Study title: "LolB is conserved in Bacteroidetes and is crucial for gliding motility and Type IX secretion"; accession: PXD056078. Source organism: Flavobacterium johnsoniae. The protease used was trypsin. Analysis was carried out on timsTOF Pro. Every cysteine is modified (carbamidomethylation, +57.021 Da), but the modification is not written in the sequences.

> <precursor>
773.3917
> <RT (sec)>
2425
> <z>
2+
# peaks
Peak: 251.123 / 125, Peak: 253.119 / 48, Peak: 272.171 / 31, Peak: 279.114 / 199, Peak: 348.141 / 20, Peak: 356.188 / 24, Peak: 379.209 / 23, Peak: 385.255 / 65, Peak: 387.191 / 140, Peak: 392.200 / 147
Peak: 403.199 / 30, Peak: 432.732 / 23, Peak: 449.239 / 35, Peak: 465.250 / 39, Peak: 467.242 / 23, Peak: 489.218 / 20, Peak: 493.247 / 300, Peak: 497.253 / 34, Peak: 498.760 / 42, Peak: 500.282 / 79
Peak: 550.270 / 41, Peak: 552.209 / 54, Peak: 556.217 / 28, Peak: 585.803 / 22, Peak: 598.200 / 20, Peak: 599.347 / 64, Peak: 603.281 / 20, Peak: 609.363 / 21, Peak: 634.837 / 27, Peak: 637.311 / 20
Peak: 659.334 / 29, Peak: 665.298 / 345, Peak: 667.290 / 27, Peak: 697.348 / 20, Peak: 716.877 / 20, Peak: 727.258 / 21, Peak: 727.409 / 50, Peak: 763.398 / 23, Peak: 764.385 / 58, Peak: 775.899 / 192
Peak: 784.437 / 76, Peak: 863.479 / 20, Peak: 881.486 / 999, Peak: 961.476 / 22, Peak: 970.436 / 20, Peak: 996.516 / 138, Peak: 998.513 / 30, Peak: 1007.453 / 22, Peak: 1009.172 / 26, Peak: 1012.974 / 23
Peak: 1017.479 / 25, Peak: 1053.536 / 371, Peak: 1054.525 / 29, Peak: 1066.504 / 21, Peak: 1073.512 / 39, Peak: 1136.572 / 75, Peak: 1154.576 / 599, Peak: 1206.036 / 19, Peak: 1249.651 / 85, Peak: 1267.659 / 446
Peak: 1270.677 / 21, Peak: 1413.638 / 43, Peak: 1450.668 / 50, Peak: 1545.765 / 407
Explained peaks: 272.171 -> y2, 385.255 -> y3, 500.282 -> y4, 599.347 -> y5, 727.409 -> y6, 784.437 -> y7, 881.486 -> y8, 996.516 -> y9, 498.760 -> y9++, 1053.536 -> y10, 1154.576 -> y11, 1267.659 -> y12, 279.114 -> b2, 392.200 -> b3, 493.247 -> b4, 550.270 -> b5, 665.298 -> b6, 863.479 -> y8-H2O, 432.732 -> y8-NH3++, 1136.572 -> y11-H2O, 1249.651 -> y12-H2O, 251.123 -> a2, 465.250 -> a4, 764.385 -> prec-H2O++, 1545.765 -> prec, 403.199 -> internal-MITG
Candidate: FMITGDPGQVDLPR (secure)
Modified residues: none; Formula: C68H108N18O21S; Precursor mass error: +2.0 ppm; Explained intensity: 79%; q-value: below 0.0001; Neutral mass: 1544.769 Da